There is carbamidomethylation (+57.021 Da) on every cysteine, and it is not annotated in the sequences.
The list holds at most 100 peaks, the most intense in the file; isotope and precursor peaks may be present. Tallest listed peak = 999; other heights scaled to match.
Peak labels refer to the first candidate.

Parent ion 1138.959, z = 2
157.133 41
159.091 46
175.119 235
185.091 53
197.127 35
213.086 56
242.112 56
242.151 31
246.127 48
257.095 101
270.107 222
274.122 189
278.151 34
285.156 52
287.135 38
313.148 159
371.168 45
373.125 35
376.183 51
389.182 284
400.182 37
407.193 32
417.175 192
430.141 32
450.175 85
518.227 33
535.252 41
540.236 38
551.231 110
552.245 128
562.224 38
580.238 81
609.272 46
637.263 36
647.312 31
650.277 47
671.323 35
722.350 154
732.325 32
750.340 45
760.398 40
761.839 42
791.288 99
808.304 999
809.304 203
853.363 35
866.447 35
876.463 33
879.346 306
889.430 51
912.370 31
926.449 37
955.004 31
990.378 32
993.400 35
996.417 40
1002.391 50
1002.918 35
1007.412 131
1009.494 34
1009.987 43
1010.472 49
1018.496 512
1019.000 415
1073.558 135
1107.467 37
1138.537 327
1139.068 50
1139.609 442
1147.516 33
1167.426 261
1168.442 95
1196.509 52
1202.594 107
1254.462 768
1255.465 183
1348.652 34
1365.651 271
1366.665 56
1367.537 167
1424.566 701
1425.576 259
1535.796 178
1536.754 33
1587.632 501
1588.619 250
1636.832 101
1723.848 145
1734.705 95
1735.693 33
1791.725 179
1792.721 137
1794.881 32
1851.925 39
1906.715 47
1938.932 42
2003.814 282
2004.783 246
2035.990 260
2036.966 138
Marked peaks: y1 (175.119), y3 (450.175), y4 (551.231), y6 (808.304), y7 (879.346), y8 (1007.412), y9 (1167.426), y10 (1254.462), y11 (1367.537), y12 (1424.566), y13 (1587.632), y14 (1734.705), y15 (1791.725), y16 (1906.715), y17 (2003.814), y17^2 (1002.391), b2 (274.122), b3 (371.168), b7 (853.363), y6-NH3 (791.288), y8-NH3 (990.378), y17-H2O^2 (993.400), a2 (246.127), int. PD-CO (185.091), int. PD (213.086), int. PDG (270.107), int. PDGF (417.175), int. CPDG (430.141), int. PDGFY (580.238), int. PDGFYG (637.263), y6 isotope (809.304), y10 isotope (1255.465), y12 isotope (1425.576), y15 isotope (1792.721)
What it could be:
- LCPDGFYGLSCQAPCTCDR [near certain]
Modifications: only the fixed ones | Theoretical neutral mass: 2275.9119 Da | Bond coverage: 15 of 18 | From protein: Platelet endothelial aggregation receptor 1 (PEAR1, Q5VY43) | Species: Homo sapiens | Neutral mass: 2275.903 Da

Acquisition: The specimen is from Homo sapiens. Recorded for this sample: clinical group: rheumatoid arthritis; material: CD56+ NK cells; treatment: tocilizumab; time: 4 months; method: LC-MS/MS Q Exactive. Proteins were digested with trypsin. Acquired with HCD fragmentation.